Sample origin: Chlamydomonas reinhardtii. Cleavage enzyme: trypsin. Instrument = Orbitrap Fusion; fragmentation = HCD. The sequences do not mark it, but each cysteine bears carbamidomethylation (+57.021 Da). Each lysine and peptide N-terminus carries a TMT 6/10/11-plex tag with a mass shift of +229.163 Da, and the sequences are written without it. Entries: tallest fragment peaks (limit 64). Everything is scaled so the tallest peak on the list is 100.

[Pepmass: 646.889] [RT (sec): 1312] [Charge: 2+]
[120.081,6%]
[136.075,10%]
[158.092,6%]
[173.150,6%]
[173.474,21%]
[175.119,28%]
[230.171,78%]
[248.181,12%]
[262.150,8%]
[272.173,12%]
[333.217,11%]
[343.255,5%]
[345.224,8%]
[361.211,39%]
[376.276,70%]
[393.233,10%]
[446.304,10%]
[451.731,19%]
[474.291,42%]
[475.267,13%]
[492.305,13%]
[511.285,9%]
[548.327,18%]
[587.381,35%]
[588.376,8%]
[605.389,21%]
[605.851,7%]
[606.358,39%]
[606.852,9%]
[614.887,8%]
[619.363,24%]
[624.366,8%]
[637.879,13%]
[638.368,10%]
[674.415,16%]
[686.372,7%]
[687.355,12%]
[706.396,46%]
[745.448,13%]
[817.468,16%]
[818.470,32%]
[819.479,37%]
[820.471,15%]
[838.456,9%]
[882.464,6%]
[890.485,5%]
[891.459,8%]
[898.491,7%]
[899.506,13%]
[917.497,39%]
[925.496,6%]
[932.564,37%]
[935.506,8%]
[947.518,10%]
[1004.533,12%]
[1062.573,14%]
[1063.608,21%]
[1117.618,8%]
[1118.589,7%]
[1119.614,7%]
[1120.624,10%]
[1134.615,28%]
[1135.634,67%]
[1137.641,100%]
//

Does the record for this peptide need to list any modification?
Nope.

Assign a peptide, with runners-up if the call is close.
MLLSAGDK
ID confidence: 99%

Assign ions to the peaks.
230.17 intact tag, 333.22 a1, 361.21 b1, 376.28 y1, 446.30 a2, 474.29 b2, 548.33 y3, 587.38 b3, 619.36 y4, 637.88 prec-H2O++, 638.37 prec-NH3++, 674.42 b4, 706.40 y5, 745.45 b5, 819.48 y6, 917.50 b7, 932.56 y7

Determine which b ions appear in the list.
b1, b2, b3, b4, b5 and b7.